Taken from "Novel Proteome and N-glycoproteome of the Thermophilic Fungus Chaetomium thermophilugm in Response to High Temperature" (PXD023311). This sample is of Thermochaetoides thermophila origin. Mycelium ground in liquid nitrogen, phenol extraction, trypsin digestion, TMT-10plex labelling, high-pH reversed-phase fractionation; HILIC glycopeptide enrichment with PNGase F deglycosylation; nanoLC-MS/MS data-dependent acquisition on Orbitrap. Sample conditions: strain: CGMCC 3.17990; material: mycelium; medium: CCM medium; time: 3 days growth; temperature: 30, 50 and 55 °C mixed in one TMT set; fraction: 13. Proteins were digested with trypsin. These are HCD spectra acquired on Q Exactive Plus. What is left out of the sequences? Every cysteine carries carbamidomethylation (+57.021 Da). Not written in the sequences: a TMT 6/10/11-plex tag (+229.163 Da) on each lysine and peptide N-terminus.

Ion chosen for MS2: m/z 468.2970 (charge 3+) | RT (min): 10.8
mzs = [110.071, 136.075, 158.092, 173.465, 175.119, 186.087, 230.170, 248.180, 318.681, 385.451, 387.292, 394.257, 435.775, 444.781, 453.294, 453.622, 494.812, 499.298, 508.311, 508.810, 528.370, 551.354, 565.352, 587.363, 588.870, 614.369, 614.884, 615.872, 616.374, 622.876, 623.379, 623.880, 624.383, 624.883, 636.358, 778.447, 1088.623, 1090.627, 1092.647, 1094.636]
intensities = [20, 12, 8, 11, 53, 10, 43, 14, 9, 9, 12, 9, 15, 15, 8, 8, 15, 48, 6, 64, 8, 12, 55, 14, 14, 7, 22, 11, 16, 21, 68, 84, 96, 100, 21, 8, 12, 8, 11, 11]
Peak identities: 158.09 (y1-NH3); 175.12 (y1); 230.17 (intact tag); 394.26 (b3²⁺); 435.78 (b4-H2O²⁺); 444.78 (b4²⁺); 508.81 (b5²⁺); 565.35 (b6²⁺); 614.88 (b7²⁺); 616.37 (y5)
Candidate peptides: {"AKETQLVR": 0.99}
PTMs: only the fixed ones
Monoisotopic mass: 1401.8709 Da
Matched intensity: 30%
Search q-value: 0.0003
From protein: TOG domain-containing protein (CTHT_0020330, G0S3A7)
Precursor neutral mass: 1401.869 Da
Residues the ladder does not order: A1-E3